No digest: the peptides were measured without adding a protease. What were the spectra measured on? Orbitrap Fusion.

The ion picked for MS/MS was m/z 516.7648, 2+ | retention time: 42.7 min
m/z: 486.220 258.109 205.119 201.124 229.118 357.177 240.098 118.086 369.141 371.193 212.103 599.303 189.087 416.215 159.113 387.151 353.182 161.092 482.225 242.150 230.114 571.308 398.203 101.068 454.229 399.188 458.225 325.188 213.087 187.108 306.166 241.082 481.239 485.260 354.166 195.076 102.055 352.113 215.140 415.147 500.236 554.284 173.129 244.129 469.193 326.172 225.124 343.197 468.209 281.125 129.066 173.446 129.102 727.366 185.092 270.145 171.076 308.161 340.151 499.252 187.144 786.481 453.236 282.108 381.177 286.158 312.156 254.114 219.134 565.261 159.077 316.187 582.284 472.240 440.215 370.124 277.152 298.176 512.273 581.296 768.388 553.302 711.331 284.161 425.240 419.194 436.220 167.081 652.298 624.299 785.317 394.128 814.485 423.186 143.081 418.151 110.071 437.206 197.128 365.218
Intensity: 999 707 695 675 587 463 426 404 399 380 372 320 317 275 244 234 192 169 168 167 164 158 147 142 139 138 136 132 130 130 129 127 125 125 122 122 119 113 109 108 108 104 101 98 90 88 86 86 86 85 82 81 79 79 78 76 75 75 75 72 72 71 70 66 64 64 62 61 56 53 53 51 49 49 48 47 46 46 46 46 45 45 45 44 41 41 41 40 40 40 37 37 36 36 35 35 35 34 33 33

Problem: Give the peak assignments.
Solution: y1 +V = 118.086; y2 +S = 205.119; y3 +T = 306.166; b2 +VE = 229.118; b3 +Q = 357.177; b4 +E = 486.220; b5 +I = 599.303; b6 +Q = 727.366; y2-18 = 187.108; y4-18 = 416.215; b3-17 = 340.151; b4-18 = 468.209; b4-17 = 469.193; b5-18 = 581.296; a2 = 201.124; a4 = 458.225; a5 = 571.308; int. IQT-18 = 325.188; int. IQT = 343.197; int. QEI-18 = 353.182; int. EQE-18 = 369.141; int. QEI = 371.193; int. EQE = 387.151; int. EIQT = 472.240; int. QEIQ = 499.252; int. EQEI = 500.236; immonium E = 102.055

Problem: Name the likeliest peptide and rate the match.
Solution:
* VEQEIQTSV, 0.99

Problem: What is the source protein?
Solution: Nuclear pore complex protein Nup107 (NUP107, P57740), residues 461 to 469.